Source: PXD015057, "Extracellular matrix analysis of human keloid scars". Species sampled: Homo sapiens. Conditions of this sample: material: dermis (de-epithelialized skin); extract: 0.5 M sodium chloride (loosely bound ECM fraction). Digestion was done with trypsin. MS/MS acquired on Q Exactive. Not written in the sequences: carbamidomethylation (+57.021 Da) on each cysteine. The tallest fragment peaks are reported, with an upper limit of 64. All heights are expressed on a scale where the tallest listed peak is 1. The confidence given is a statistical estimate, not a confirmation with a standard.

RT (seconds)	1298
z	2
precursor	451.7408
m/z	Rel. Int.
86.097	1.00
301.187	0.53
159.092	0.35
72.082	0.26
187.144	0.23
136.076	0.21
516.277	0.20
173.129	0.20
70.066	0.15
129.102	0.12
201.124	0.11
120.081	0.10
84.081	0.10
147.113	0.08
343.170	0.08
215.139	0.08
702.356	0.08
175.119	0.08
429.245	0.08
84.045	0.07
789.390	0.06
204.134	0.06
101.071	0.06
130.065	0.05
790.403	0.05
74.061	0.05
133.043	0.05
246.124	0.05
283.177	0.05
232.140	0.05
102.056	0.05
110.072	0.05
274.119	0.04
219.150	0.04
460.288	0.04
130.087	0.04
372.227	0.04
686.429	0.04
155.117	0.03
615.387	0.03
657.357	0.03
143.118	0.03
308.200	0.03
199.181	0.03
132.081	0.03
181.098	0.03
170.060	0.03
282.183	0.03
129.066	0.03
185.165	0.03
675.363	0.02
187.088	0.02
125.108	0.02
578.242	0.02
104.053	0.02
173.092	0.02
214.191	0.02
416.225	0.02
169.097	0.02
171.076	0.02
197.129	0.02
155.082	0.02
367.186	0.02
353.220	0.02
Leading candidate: LSWSGAPGK, near certain
Molecular formula: C41H63N11O12 | Calculated monoisotopic mass: 901.4658 Da | Precursor mass error: +1.4 ppm | Share of listed intensity explained: 63% | Bond coverage: 8 of 8 | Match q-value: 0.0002
Peak assignments: 70.066: immonium P, 84.081: immonium K-NH3, 86.097: immonium L/I, 101.071: internal GA-CO, 129.066: internal GA, 129.102: y1-H2O, 130.087: y1-NH3, 147.113: y1, 155.082: internal PG, 159.092: immonium W, 169.097: internal AP, 173.129: a2, 201.124: b2, 204.134: y2, 246.124: internal SW-CO, 274.119: internal SW, 283.177: y3-H2O, 301.187: y3, 343.170: y7-NH3^2, 372.227: y4, 429.245: y5, 516.277: y6, 702.356: y7, 789.390: y8